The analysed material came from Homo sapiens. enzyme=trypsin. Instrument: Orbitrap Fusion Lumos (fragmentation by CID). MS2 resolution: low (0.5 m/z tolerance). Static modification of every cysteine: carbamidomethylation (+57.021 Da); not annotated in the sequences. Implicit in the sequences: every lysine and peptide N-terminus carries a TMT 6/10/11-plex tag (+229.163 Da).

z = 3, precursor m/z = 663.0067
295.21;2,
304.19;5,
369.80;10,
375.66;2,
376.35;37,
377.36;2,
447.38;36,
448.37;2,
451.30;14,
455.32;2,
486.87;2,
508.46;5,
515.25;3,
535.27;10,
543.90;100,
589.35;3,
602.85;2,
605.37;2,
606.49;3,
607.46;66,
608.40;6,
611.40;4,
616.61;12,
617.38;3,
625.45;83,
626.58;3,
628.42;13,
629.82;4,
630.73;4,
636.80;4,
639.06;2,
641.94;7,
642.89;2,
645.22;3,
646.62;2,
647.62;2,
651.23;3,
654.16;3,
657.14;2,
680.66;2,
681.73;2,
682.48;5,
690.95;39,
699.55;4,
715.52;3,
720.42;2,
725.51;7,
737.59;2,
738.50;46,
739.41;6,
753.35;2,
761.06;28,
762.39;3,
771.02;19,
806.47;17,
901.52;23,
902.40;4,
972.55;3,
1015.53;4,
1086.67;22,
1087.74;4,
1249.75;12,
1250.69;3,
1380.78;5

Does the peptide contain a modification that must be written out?
None to report.

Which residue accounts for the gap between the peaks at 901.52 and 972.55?
For a gap of 71.03, the match is alanine (A), with residue mass 71.04.

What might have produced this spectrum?
ADVLSGENAYMCAK 0.99

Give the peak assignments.
369.80  y4++
376.35  y1
377.36  y1 iso1
447.38  y2
448.37  y2 iso1
451.30  b7++ or y5++
486.87  y6++
508.46  b8++
543.90  y7++ or b9++
589.35  y3-H2O
607.46  y3
616.61  b10-H2O++
625.45  b10++
628.42  b4
690.95  b11++
715.52  b5
738.50  y4
739.41  y4 iso1
771.02  b12++
806.47  b13++
901.52  y5
902.40  y5 iso1
972.55  y6
1015.53  b8
1086.67  y7 or b9
1249.75  b10
1250.69  b10 iso1
1380.78  b11

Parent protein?
Ubiquitin carboxyl-terminal hydrolase 36 (USP36, Q9P275), residues 291 to 304.

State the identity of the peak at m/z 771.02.
At m/z 771.02: b12++, corresponding to the first 12 residues (ADVLSGENAYMC), charge 2+.

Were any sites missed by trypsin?
Count: 0.